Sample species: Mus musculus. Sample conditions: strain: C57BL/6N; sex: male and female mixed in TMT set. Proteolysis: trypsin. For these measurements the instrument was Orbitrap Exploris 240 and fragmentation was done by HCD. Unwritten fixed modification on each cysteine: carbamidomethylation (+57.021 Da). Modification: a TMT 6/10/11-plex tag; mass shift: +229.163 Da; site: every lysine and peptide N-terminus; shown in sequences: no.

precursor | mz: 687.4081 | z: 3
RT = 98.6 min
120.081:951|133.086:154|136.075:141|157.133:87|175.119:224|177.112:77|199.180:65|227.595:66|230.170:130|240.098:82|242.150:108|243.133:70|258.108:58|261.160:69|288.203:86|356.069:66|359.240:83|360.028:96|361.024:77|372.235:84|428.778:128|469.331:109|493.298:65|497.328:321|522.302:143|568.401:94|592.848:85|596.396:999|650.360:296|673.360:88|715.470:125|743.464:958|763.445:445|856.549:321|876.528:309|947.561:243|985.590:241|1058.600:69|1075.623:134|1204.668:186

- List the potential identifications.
  GPLVFLEQALIQYALR (confidence 0.99)

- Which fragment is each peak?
  120.081: imm. F, 136.075: imm. Y, 175.119: y1, 230.170: tag ion, 240.098: internal EQ-H2O, 242.150: internal IQ, 243.133: internal LE, 258.108: internal EQ, 261.160: internal FL, 288.203: y2, 359.240: y3, 469.331: a3, 497.328: b3, 522.302: y4, 568.401: a4, 596.396: b4, 650.360: y5, 715.470: a5, 743.464: b5, 763.445: y6, 856.549: b6, 876.528: y7, 947.561: y8, 985.590: b7, 1058.600: y9-NH3, 1075.623: y9, 1204.668: y10

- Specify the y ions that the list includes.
  y1, y2, y3, y4, y5, y6, y7, y8, y9 and y10.